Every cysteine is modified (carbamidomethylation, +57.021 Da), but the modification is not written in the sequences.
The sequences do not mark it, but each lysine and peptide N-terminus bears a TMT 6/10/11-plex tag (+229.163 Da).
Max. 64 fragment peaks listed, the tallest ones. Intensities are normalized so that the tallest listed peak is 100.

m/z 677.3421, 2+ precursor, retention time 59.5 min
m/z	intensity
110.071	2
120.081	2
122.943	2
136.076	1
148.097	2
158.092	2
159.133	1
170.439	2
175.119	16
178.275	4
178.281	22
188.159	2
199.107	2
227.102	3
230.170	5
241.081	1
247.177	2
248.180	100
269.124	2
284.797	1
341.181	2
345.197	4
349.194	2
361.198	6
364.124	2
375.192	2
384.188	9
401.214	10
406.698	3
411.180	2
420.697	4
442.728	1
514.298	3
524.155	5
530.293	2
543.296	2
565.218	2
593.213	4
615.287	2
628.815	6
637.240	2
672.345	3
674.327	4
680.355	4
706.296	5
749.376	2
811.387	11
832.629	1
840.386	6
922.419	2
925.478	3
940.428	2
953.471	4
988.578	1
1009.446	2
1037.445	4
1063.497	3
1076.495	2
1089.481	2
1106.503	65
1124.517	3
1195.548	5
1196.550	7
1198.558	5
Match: PSEHCIPER
Confidence: confident, 99%
Molecular formula: C54[13C]4H93N16[15N]O18S; Calculated mass: 1352.6710 Da; Precursor mass error: -1.0 ppm; Matched intensity: 23%; Bond coverage: 6 of 8; Protein match: Prothrombin (F2, A0A8C0SEK6); Location: 209-217; Observed mass: 1352.670 Da
Labelled peaks:
110.071	2	Imm-H
120.081	2	unknown
122.943	2	unknown
136.076	1	unknown
148.097	2	unknown
158.092	2	y1-NH3
159.133	1	unknown
170.439	2	unknown
175.119	16	y1
178.275	4	unknown
178.281	22	unknown
188.159	2	unknown
199.107	2	unknown
227.102	3	unknown
230.170	5	intact tag
241.081	1	unknown
247.177	2	unknown
248.180	100	unknown
269.124	2	unknown
284.797	1	unknown
341.181	2	unknown
345.197	4	unknown
349.194	2	unknown
361.198	6	unknown
364.124	2	unknown
375.192	2	unknown
384.188	9	y3-NH3
401.214	10	y3
406.698	3	unknown
411.180	2	int(HCI)
420.697	4	b5 2+
442.728	1	unknown
514.298	3	y4
524.155	5	unknown
530.293	2	unknown
543.296	2	b3
565.218	2	unknown
593.213	4	unknown
615.287	2	unknown
628.815	6	unknown
637.240	2	unknown
672.345	3	unknown
674.327	4	y5
680.355	4	b4
706.296	5	unknown
749.376	2	unknown
811.387	11	y6
832.629	1	unknown
840.386	6	b5
922.419	2	y7-H2O
925.478	3	a6
940.428	2	y7
953.471	4	b6
988.578	1	unknown
1009.446	2	y8-H2O
1037.445	4	unknown
1063.497	3	unknown
1076.495	2	unknown
1089.481	2	unknown
1106.503	65	unknown
1124.517	3	unknown
1195.548	5	unknown
1196.550	7	unknown
1198.558	5	unknown

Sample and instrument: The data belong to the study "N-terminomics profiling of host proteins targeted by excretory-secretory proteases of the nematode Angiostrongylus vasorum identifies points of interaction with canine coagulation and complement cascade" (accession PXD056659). Species listed for the study: Canis lupus familiaris and Angiostrongylus vasorum. Sample details: material: serum; health: healthy; tmt channels: Angiostrongylus vasorum ESP-treated and PBS control, 5 dogs each; extract: post-polymer N-terminal peptides (TAILS). Enzyme: trypsin. Instrument: Orbitrap Fusion Lumos, HCD.